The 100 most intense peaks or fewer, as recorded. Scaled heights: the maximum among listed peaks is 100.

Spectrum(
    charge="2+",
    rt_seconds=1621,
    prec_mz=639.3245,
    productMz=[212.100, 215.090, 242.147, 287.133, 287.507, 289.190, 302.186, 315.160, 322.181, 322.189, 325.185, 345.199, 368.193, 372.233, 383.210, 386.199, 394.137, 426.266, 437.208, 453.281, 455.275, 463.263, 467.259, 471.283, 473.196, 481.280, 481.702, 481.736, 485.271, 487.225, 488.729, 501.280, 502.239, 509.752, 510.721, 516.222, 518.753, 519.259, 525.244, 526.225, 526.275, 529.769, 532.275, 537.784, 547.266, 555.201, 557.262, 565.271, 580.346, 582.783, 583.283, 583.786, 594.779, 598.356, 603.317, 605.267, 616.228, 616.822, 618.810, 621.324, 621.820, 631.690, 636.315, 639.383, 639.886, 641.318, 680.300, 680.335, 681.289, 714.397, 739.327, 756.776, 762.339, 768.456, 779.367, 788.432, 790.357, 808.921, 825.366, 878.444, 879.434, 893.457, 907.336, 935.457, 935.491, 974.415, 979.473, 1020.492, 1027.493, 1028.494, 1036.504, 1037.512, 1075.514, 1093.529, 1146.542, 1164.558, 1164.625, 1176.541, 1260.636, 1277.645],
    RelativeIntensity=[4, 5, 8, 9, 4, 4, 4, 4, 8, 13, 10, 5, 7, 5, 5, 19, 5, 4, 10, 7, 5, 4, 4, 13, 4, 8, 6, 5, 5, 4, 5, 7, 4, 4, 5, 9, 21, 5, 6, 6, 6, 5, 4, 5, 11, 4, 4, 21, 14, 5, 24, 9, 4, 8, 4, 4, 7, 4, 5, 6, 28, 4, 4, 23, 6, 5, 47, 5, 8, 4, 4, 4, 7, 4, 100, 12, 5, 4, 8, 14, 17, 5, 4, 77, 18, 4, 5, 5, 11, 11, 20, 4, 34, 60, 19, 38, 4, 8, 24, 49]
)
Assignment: IAGTGVVDQDFR
Posterior probability: 0.99
Formula: C55H88N16O19
Calculated monoisotopic mass: 1276.6412 Da
Precursor error: -5.3 ppm
Explained intensity: 54%
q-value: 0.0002
Protein: Beta-barrel porin type 2 (CCNA_00162, A0A0H3C3X1)
Residues: 203-214
Species: Caulobacter vibrioides
Neutral mass: 1276.634 Da
Order not shown by the fragments: F11-R12
Annotated peaks: 322.189 y2, 437.208 y3, 565.271 y4, 680.300 y5, 779.367 y6, 878.444 y7, 935.457 y8, 1036.504 y9, 518.753 y9++, 1093.529 y10, 547.266 y10++, 1164.558 y11, 582.783 y11++, 242.147 b3, 598.356 b7, 762.339 y6-NH3, 509.752 y9-H2O++, 1075.514 y10-H2O, 1146.542 y11-H2O, 325.185 b4-H2O, 481.280 b6-H2O, 580.346 b7-H2O, 1277.645 parent, 287.133 int(AGTG), 519.259 y9++ isotope, 1037.512 y9 isotope

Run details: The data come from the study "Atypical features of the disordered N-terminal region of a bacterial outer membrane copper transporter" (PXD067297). The origin of the sample is Caulobacter vibrioides NA1000. Caulobacter vibrioides strains with mutated or truncated PcoB (outer membrane copper transporter) and PcoA were compared by proteomics of periplasmic/outer membrane fractions. The study asks how the PcoB N-terminal domain affects PcoA and PcoB abundance and stability. The sample: strain: NA1000; medium: PYE. The proteins were cleaved with trypsin. The spectra were recorded on timsTOF Pro.